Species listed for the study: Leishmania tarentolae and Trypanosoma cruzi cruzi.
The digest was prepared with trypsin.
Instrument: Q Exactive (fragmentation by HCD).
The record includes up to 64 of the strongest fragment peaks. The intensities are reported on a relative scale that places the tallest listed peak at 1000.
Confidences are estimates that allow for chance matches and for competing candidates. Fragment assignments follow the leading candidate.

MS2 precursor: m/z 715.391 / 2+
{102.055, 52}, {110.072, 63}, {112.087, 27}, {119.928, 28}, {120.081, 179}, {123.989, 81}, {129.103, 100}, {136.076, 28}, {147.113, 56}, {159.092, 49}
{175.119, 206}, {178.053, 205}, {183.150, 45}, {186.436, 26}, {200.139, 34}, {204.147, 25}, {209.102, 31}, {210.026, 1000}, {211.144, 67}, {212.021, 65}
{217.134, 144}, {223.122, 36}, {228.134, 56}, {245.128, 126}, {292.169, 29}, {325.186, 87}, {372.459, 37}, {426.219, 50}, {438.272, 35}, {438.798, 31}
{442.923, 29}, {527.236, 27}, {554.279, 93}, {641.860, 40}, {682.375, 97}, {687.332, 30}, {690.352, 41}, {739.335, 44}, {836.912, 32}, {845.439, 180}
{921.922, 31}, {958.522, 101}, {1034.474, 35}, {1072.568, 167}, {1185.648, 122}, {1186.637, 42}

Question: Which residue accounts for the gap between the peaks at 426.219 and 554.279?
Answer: With a residue mass of 128.059, glutamine (Q) matches the gap of 128.060.

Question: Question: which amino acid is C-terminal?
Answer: Residue: arginine (R).

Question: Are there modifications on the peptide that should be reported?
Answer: Nope.

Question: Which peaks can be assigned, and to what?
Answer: [(175.119, "y1"), (845.439, "y6"), (120.081, "imm F"), (1072.568, "y8"), (217.134, "a2"), (245.128, "b2"), (1185.648, "y9"), (958.522, "y7"), (682.375, "y5"), (554.279, "y4"), (325.186, "int. PLN"), (110.072, "imm H"), (426.219, "y3"), (641.860, "y10(2+)"), (438.272, "int. PLNL"), (136.076, "imm Y"), (112.087, "imm R-NH3")]

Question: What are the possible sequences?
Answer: FPLNLYKQNHR [firm]